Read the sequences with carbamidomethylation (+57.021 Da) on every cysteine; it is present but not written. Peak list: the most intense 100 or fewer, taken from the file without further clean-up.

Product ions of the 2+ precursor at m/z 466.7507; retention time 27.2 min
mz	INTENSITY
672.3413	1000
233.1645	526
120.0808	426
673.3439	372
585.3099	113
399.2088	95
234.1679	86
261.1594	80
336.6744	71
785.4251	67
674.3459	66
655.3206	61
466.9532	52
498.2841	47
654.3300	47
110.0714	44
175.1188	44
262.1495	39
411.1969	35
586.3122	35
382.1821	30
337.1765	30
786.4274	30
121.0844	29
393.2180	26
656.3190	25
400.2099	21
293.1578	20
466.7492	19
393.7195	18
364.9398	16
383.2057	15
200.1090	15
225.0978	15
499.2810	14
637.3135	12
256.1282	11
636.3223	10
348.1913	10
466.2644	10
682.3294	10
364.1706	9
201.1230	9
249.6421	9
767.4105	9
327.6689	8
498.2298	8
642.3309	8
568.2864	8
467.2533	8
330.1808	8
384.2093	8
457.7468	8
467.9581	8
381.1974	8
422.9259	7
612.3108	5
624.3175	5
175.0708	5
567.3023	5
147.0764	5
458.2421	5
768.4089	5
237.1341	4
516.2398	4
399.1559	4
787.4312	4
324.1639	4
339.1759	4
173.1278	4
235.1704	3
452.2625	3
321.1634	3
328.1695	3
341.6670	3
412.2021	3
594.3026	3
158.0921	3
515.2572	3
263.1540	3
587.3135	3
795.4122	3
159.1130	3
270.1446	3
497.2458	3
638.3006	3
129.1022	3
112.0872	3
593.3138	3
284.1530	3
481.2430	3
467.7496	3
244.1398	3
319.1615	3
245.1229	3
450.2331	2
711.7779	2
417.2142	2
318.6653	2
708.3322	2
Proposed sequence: FISSVHSR [0.99]
Modifications: none; Elemental formula: C41H65N13O12; Calculated monoisotopic mass: 931.4876 Da; Mass error: -0.8 ppm; Matched intensity: 92%; Bonds covered: 7 of 7; Source protein: TLR adapter interacting with SLC15A4 on the lysosome (TASL, Q9HAI6); Order not shown by the fragments: none
Matched peaks: 110.0714: immonium H, 112.0872: immonium R-NH3, 120.0808: immonium F, 121.0844: immonium F M+1, 147.0764: int SS-CO, 158.0921: y(1)-NH3, 173.1278: int IS-CO, 175.0708: int SS, 175.1188: y(1), 201.1230: int IS, 225.0978: int HS, 233.1645: a(2), 234.1679: a(2) M+1, 235.1704: a(2) M+2, 237.1341: int VH, 244.1398: y(2)-H2O, 245.1229: y(2)-NH3, 249.6421: y(4)^2+, 261.1594: b(2), 262.1495: y(2), 263.1540: y(2) M+1, 284.1530: y(5)-H2O^2+, 293.1578: y(5)^2+, 324.1639: int SVH, 327.6689: y(6)-H2O^2+, 328.1695: y(6)-H2O^2+ M+1, 330.1808: b(3)-H2O, 336.6744: y(6)^2+, 337.1765: y(6)^2+ M+1, 348.1913: b(3), 381.1974: y(3)-H2O, 382.1821: y(3)-NH3, 393.2180: y(7)^2+, 393.7195: y(7)^2+ M+1, 399.2088: y(3), 400.2099: y(3) M+1, 411.1969: int SSVH, 412.2021: int SSVH M+1, 417.2142: b(4)-H2O, 457.7468: p-H2O^2+, 458.2421: p-NH3^2+, 466.7492: p^2+, 467.2533: p^2+ M+1, 567.3023: y(5)-H2O, 568.2864: y(5)-NH3, 585.3099: y(5), 586.3122: y(5) M+1, 587.3135: y(5) M+2, 654.3300: y(6)-H2O, 655.3206: y(6)-NH3, 656.3190: y(6)-NH3 M+1, 672.3413: y(6), 673.3439: y(6) M+1, 674.3459: y(6) M+2, 767.4105: y(7)-H2O, 768.4089: y(7)-H2O M+1, 785.4251: y(7), 786.4274: y(7) M+1, 787.4312: y(7) M+2

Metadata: The sample was obtained from Homo sapiens. The digest was prepared with trypsin. Ions fragmented via HCD.